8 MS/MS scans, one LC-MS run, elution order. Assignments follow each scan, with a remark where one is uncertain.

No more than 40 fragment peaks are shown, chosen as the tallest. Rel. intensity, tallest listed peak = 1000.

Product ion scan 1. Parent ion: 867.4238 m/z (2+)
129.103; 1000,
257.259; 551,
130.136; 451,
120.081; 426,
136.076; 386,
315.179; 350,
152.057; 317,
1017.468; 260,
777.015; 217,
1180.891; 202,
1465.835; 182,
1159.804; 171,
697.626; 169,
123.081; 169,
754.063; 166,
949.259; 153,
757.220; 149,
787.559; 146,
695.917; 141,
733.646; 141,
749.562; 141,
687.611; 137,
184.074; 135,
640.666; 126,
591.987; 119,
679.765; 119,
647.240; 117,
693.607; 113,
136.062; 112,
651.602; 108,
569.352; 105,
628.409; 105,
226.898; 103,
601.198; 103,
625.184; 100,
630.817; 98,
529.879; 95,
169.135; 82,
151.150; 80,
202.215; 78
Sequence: unidentified
Precursor neutral mass: 1732.833 Da

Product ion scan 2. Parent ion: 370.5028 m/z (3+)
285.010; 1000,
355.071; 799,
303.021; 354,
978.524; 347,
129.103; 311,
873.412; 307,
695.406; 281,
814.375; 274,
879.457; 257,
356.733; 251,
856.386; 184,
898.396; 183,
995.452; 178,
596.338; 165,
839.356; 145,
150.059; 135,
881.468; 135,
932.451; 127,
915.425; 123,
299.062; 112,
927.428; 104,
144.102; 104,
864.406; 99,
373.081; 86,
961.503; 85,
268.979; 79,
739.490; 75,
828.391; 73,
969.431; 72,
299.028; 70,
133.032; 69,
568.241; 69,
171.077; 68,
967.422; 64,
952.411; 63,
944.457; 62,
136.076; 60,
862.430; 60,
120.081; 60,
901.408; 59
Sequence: NSMRRNNSM (prob. 90%)
Chemical formula: C40H72N18O15S2 | Explained intensity: 11% | Cleavages seen: 3 of 8 | Precursor neutral mass: 1108.487 Da
Assignments:
* 150.059 = y1
* 856.386 = b7-NH3
* 873.412 = b7
* 995.452 = y8

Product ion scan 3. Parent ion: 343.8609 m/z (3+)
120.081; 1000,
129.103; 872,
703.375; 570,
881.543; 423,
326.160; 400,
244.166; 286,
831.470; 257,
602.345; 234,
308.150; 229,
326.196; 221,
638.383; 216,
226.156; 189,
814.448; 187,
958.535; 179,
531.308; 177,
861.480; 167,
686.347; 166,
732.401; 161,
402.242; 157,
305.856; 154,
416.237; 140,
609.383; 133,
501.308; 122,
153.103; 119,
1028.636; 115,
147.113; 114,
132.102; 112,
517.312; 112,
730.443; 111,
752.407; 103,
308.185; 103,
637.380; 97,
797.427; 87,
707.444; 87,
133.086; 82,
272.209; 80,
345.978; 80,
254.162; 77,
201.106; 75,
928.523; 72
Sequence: APMKAPKRM (prob. 90%)
Chemical formula: C44H80N14O10S2 | Explained intensity: 10% | Cleavages seen: 5 of 8 | Precursor neutral mass: 1028.561 Da
Assignments:
* 531.308 = y4
* 602.345 = y5
* 730.443 = y6
* 861.480 = y7
* 958.535 = y8

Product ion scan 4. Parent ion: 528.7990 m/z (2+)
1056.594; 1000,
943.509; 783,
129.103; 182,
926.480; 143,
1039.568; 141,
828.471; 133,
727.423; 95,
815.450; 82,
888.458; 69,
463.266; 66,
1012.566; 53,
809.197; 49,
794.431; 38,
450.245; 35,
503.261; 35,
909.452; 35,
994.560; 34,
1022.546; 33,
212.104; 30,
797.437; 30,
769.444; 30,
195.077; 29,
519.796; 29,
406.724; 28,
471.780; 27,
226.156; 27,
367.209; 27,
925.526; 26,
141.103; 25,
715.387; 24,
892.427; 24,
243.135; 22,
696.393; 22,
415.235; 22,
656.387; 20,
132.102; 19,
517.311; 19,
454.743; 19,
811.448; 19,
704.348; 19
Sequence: NPTARRTQL (prob. 98%)
Chemical formula: C43H77N17O14 | Explained intensity: 46% | Cleavages seen: 6 of 8 | Precursor neutral mass: 1055.583 Da
Assignments:
* 132.102 = y1
* 195.077 = b2-NH3
* 212.104 = b2
* 243.135 = y2-NH3
* 454.743 = b8-NH3^2+
* 463.266 = y8-NH3^2+
* 471.780 = y8^2+
* 517.311 = y4
* 519.796 = p-H2O^2+
* 656.387 = y5-NH3
* 696.393 = b6
* 727.423 = y6-NH3
* 769.444 = a7
* 797.437 = b7
* 828.471 = y7-NH3
* 925.526 = y8-NH3
* 1056.594 = p

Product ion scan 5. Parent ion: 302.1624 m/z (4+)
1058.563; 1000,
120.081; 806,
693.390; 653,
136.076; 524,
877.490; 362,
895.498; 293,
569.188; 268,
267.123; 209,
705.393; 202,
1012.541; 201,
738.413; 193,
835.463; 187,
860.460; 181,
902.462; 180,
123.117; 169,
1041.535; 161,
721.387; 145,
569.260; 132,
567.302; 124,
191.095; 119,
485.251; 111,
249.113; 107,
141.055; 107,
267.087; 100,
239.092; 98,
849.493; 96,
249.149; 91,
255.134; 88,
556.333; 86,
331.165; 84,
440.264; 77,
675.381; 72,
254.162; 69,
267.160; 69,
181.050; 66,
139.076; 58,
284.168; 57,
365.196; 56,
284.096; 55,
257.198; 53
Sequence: RPRSSHRYF (prob. 98%)
Chemical formula: C53H80N20O13 | Explained intensity: 41% | Cleavages seen: 4 of 8 | Precursor neutral mass: 1204.620 Da
Assignments:
* 120.081 = immonium F
* 136.076 = immonium Y
* 249.149 = b4^2+
* 254.162 = b2
* 485.251 = y3
* 567.302 = b5-NH3
* 693.390 = a6
* 721.387 = b6
* 849.493 = a7
* 860.460 = b7-NH3
* 877.490 = b7

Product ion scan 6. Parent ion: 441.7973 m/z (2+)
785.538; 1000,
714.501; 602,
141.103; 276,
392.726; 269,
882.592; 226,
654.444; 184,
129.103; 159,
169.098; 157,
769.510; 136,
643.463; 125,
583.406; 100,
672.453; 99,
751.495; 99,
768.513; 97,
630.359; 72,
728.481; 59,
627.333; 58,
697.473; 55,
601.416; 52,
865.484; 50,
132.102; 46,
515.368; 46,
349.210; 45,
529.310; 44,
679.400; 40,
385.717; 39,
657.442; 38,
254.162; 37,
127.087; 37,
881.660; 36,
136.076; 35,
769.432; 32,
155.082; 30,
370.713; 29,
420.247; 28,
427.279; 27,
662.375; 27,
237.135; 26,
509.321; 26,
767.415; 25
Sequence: PAAKRVKL (prob. 95%)
Chemical formula: C40H75N13O9 | Explained intensity: 60% | Cleavages seen: 5 of 7 | Precursor neutral mass: 881.580 Da
Assignments:
* 132.102 = y1
* 141.103 = a2
* 169.098 = b2
* 427.279 = internal-AAKR
* 515.368 = y4
* 643.463 = y5
* 697.473 = y6-NH3
* 714.501 = y6
* 751.495 = b7
* 768.513 = y7-NH3
* 785.538 = y7
* 882.592 = p

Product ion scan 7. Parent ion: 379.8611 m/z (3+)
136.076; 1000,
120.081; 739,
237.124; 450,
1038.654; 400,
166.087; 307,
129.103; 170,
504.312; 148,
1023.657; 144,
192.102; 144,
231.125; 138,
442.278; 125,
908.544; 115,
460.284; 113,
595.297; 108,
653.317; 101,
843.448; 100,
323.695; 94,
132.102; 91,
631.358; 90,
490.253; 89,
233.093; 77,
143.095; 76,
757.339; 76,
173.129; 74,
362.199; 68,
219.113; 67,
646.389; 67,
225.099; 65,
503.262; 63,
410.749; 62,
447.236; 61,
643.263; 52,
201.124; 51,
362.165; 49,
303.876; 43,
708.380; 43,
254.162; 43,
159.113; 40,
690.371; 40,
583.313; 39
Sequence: unknown
Precursor neutral mass: 1136.561 Da

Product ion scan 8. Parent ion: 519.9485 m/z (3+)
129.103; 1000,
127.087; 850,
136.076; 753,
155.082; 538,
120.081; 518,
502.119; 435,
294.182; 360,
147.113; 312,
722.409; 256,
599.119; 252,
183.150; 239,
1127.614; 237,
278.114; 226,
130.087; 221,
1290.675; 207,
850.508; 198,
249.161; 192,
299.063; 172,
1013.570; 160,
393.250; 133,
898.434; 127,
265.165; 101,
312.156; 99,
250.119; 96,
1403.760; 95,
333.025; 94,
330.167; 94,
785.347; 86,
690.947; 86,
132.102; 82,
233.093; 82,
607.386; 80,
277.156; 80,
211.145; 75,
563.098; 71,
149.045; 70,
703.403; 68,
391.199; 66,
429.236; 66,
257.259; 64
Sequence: GPIYNYKDTIVFK (prob. 99%)
Chemical formula: C75H112N16O20 | Explained intensity: 78% | Cleavages seen: 10 of 12 | Precursor neutral mass: 1556.824 Da
Assignments:
* 120.081 = immonium F
* 127.087 = a2
* 129.103 = y1-H2O
* 130.087 = y1-NH3
* 136.076 = immonium Y
* 147.113 = y1
* 155.082 = b2
* 183.150 = internal-PI-CO
* 211.145 = internal-PI
* 250.119 = internal-YN-CO
* 277.156 = y2-NH3
* 278.114 = internal-YN
* 294.182 = y2
* 312.156 = internal-DTI-H2O
* 330.167 = internal-DTI
* 391.199 = internal-IYN
* 393.250 = y3
* 429.236 = internal-DTIV
* 607.386 = y5
* 722.409 = y6
* 850.508 = y7
* 1013.570 = y8
* 1127.614 = y9
* 1290.675 = y10
* 1403.760 = y11

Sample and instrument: Sample species: Homo sapiens. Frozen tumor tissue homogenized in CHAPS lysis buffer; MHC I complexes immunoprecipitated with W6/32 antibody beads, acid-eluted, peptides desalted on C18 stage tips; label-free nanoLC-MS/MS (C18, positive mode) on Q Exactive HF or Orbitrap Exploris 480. Experimental condition: material: lung tumor tissue; clinical group: non-small cell lung carcinoma; extract: MHC class I immunoprecipitation (W6/32), eluted peptides. Peptides analyzed as is, no protease digest.